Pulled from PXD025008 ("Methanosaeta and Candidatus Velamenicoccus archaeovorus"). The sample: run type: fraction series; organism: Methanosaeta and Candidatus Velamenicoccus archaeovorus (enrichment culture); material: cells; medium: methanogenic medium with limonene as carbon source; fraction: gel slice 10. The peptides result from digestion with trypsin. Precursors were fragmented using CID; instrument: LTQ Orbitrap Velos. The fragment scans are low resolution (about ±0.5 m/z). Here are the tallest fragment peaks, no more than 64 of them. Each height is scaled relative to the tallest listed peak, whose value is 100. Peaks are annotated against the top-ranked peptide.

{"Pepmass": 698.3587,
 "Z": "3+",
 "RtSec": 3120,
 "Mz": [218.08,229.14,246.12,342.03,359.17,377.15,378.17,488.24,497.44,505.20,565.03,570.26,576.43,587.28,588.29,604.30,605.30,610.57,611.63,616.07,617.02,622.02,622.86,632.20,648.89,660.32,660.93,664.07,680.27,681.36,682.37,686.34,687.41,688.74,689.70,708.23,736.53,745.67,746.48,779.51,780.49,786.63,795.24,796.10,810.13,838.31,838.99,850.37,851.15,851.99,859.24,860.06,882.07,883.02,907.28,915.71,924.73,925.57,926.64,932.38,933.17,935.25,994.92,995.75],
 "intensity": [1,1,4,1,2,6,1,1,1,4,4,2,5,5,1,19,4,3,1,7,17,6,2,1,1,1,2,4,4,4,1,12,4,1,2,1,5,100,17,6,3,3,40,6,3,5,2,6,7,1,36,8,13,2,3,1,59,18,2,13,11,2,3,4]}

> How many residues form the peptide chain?
19 residues long.

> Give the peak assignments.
{"b2": 246.12, "b3": 377.15, "b3 13C": 378.17, "b4": 505.20, "b5-NH3": 587.28, "b5-NH3 13C": 588.29, "b5": 604.30, "b5 13C": 605.30, "y17^3+": 617.02, "y14^2+": 745.67, "y7": 779.51, "y7 13C": 780.49, "y15^2+": 795.24, "y16^2+": 859.24, "b16^2+": 882.07, "y17^2+": 924.73}

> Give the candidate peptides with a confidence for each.
NMMQVPLQGTTIPHDVVGR
Match probability: 99%
Other contenders: none close

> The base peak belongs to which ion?
The identity of the m/z 745.67 peak is y14^2+: the last 14 residues (PLQGTTIPHDVVGR), charge 2+.

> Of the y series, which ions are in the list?
y7, y14, y15, y16 and y17.

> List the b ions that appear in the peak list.
b2, b3, b4, b5 and b16.

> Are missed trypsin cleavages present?
Zero.